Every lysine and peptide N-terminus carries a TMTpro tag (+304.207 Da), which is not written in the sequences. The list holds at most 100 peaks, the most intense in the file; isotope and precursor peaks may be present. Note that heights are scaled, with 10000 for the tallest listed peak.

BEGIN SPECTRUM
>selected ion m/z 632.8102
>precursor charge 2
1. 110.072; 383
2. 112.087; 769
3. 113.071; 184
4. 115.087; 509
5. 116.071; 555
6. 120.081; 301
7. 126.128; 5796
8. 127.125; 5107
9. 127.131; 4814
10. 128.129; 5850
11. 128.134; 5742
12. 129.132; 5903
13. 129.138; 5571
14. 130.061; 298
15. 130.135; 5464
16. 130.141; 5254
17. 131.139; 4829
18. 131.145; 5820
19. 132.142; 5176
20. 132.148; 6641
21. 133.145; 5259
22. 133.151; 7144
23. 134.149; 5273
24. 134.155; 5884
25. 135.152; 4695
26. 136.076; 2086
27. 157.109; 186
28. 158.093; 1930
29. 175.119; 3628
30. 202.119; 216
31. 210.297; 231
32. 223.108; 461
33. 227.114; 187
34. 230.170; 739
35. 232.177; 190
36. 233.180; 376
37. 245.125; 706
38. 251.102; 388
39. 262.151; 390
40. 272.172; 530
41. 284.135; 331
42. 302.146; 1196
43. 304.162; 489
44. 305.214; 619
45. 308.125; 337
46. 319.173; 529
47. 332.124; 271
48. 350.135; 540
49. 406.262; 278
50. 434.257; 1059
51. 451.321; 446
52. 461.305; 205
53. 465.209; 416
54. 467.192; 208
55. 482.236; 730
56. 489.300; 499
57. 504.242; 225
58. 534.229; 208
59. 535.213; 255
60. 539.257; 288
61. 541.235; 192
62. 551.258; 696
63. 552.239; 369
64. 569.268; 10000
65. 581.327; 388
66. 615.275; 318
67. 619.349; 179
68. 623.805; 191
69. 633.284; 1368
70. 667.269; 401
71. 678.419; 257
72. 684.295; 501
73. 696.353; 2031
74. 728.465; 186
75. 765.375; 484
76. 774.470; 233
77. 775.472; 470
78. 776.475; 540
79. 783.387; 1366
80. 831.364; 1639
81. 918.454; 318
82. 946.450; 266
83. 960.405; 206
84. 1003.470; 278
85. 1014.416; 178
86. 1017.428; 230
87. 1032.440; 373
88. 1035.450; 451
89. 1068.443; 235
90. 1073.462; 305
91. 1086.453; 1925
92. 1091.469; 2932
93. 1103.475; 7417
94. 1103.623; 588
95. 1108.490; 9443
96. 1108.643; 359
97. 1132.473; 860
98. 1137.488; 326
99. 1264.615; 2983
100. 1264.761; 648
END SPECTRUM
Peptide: EFN(deam)SYGSR
Certainty: confident
Could also be: none found
Chemical formula: C49[13C]7H82N12[15N]2O19
Monoisotopic mass: 1263.6056 Da
Protein: Cytoplasmic aconitate hydratase (ACO1, P21399)
Protein positions: 705-712
Observed mass: 1263.606 Da
Stretches of unproven order: none
Fragment ions: 175.119 y1, 262.151 y2, 319.173 y3, 482.236 y4, 569.268 y5, 684.295 y6, 831.364 y7, 434.257 b1, 581.327 b2, 696.353 b3, 783.387 b4, 946.450 b5, 1003.470 b6, 157.109 y1-H2O, 158.093 y1-NH3, 245.125 y2-NH3, 302.146 y3-NH3, 465.209 y4-NH3, 551.258 y5-H2O, 552.239 y5-NH3, 667.269 y6-NH3, 765.375 b4-H2O, 406.262 a1, 918.454 a5, 623.805 parent-H2O++, 1264.615 parent, 223.108 internal SY-CO, 251.102 internal SY, 308.125 internal SYG, 332.124 internal FN(deam)S-H2O, 350.135 internal FN(deam)S, 112.087 R-NH3 immonium, 120.081 F immonium, 136.076 Y immonium, 305.214 whole tag, 126.128 tag reporter, 127.125 tag reporter, 127.131 tag reporter, 128.129 tag reporter, 128.134 tag reporter, 129.132 tag reporter, 129.138 tag reporter, 130.135 tag reporter, 130.141 tag reporter, 131.139 tag reporter, 131.145 tag reporter, 132.142 tag reporter, 132.148 tag reporter, 133.145 tag reporter, 133.151 tag reporter, 134.149 tag reporter, 134.155 tag reporter, 135.152 tag reporter

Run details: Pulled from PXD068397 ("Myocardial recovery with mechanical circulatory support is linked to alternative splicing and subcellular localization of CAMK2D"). Organism of origin: Homo sapiens. Digestion of the proteins employed trypsin. Instrument for these spectra: Q Exactive HF-X. Peaks come from MaxQuant's processed lists, in which most multiply charged fragments are given as 1+.